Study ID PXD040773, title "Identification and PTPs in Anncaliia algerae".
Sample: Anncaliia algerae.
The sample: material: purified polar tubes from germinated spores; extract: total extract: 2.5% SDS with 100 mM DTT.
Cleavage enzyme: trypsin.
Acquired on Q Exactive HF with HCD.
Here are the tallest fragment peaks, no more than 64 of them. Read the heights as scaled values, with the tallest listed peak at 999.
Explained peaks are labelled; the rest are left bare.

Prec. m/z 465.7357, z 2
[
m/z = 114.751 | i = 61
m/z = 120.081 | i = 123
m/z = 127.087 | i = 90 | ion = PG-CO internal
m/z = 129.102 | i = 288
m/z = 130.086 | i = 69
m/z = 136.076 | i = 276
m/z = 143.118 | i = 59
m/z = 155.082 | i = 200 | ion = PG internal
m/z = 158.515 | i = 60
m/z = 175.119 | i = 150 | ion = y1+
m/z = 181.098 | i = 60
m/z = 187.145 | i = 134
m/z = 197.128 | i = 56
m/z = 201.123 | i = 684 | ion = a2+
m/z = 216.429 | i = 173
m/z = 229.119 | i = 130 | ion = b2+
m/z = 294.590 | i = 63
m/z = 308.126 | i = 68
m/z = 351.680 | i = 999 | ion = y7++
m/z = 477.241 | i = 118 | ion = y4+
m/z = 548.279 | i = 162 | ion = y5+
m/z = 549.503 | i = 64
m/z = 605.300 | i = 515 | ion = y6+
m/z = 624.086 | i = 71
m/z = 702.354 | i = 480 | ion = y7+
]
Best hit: DLPGANTSR - confident, 99%
Modifications: none
Formula: C37H63N13O15
Calculated mass: 929.4567 Da
Error: +0.2 ppm
Matched intensity: 68%
Cleavages seen: 5 of 8
Neutral mass: 929.457 Da
Order not shown by the fragments: D1-L2, N6-S8